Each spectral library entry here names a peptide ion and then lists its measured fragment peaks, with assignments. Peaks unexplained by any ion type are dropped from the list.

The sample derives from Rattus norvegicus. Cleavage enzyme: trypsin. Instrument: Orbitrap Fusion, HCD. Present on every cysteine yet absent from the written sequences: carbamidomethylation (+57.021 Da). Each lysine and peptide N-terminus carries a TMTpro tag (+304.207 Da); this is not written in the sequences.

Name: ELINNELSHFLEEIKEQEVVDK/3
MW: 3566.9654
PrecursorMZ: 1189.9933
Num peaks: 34
305.215 346 whole tag
406.262 58 a1
434.257 730 b1
451.320 999 y1
471.220 62 internal INNE
519.345 81 a2
547.341 640 b2
566.347 440 y2
632.430 73 a3
660.425 450 b3
665.415 419 y3
668.859 69 b9-18^2
669.362 70 b9-18^2 iso1
677.867 70 b9^2
751.403 59 b10^2
764.483 223 y4
774.467 247 b4
791.967 94 y8^2
872.463 63 b12^2
872.968 93 b12^2 iso1
888.510 92 b5
893.526 114 y5
936.986 98 b13^2
937.489 126 b13^2 iso1
1017.552 290 b6
1021.583 106 y6
1130.635 195 b7
1131.639 196 b7 iso1
1150.623 151 y7
1184.323 70 prec-17^3
1184.656 223 prec-17^3 iso1
1199.662 76 b8-18
1217.666 84 b8
1502.311 59 y20-18^2
Confidence: 0.99

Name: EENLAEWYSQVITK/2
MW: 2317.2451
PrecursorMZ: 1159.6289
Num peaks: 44
136.076 82 imm Y
159.092 259 imm W
201.087 44 internal AE
216.098 64 internal SQ
305.214 331 whole tag
315.166 72 internal SQV
316.129 42 internal EW
322.155 39 internal WY-28
350.150 41 internal WY
379.161 38 internal YSQ
406.262 116 a1
434.257 442 b1
451.320 806 y1
478.229 43 internal YSQV
535.305 93 a2
552.367 939 y2
563.299 341 b2
649.347 97 a3
665.451 624 y3
677.342 672 b3
762.431 268 a4
764.520 259 y4
790.426 667 b4
833.469 52 a5
861.463 642 b5
875.550 55 y5-17
892.578 109 y5
962.511 106 a6
979.610 248 y6
990.506 999 b6
1142.673 139 y7
1148.590 138 a7
1151.125 34 prec-17^2
1176.585 288 b7
1311.656 52 a8
1328.753 105 y8
1339.648 138 b8
1426.683 60 b9
1457.792 50 y9
1528.833 41 y10
1536.727 37 b10-18
1537.726 43 b10-17
1554.737 62 b10
1653.809 78 b11
Confidence: 0.99